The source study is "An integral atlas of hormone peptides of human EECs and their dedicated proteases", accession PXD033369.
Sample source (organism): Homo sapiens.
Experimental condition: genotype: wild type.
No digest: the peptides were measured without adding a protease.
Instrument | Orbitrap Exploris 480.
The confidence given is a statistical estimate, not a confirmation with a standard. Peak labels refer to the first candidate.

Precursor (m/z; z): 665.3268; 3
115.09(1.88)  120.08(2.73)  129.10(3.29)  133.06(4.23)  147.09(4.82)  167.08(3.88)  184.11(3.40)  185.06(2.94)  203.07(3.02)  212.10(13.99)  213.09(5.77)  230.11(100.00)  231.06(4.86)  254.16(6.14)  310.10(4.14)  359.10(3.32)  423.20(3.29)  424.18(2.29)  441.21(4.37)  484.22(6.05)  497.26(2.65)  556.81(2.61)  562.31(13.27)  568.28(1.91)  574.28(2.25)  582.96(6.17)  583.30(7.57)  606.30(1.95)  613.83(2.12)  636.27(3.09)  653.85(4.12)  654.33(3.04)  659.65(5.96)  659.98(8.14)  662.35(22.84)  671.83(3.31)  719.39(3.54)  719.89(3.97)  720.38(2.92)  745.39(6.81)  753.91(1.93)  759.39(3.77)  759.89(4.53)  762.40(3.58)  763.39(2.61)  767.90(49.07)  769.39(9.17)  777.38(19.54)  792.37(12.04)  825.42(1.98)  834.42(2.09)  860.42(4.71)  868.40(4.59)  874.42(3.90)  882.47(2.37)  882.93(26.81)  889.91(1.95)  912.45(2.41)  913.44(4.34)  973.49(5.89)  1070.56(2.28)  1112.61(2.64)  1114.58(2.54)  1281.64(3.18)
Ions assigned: y1 +N = 133.06, y2 +P = 230.11, y4 +PN = 441.21, b2 +DD = 231.06, b4 +PR = 484.22, b7 +PPN = 792.37, b12^2+ = 671.83, b14^2+ +PN = 777.38, b16^2+ +PN = 882.93, y2-H2O = 212.10, y2-NH3 = 213.09, y4-H2O = 423.20, y4-NH3 = 424.18, y15-NH3^2+ = 825.42, b3-H2O = 310.10, b16-NH3^2+ = 874.42, a2 = 203.07, p-NH3^3+ = 659.65, int. PR = 254.16, int. PRPPN = 562.31, p-NH3^3+ M+1 = 659.98
Leading candidate: DDPRPPNPPKPMPNPNPN (confidence 0.90)
Molecular formula: C86H132N26O27S
Calculated mass: 1992.9476 Da
Precursor mass error: +5.5 ppm
Intensity explained: 54%
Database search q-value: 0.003
Precursor neutral mass: 1992.959 Da
Order not fixed by the main ion series: P3-R4, P5-N7, P8-M12, P13-N14, P15-N16